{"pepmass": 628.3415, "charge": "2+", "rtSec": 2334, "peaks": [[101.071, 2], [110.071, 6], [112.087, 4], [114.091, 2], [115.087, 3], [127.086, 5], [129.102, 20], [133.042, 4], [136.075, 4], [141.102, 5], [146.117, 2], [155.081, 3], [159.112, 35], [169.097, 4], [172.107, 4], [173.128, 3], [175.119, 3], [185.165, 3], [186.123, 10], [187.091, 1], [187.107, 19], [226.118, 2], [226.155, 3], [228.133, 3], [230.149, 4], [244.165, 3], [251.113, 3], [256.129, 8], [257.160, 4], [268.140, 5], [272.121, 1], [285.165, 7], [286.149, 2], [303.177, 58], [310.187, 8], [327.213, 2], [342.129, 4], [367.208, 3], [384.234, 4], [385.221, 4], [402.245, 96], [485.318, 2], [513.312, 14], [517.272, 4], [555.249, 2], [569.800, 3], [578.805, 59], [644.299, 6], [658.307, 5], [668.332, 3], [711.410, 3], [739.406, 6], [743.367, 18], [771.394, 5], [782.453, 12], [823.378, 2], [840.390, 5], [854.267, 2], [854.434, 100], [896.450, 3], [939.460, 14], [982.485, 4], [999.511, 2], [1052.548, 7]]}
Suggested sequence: SVIGRPEDQRV 98%
Formula: C52H90N18O18 | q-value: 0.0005 | Taxon: Bacillus subtilis | Measured neutral mass: 1254.668 Da | Termini: one end was not made by the enzyme
What each peak is:
immonium Q	101.07
immonium R-NH3	112.09
a2+	159.11
b2-H2O+	169.10
b2+	187.11
b5++	257.16
internal QR	285.17
internal IGR	327.21
internal PED	342.13
y3-H2O+	384.23
y3-NH3+	385.22
y3+	402.25
a5+	485.32
b5+	513.31
y4+	517.27
b10++	569.80
a7+	711.41
b7+	739.41
y6+	743.37
b8+	854.43
y8-NH3+	939.46
b9+	982.49
y9-NH3+	1052.55

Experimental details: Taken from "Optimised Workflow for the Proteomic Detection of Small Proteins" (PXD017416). Organism: Bacillus subtilis subsp. subtilis str. 168. For digestion, trypsin was used. Peptides were fragmented with HCD.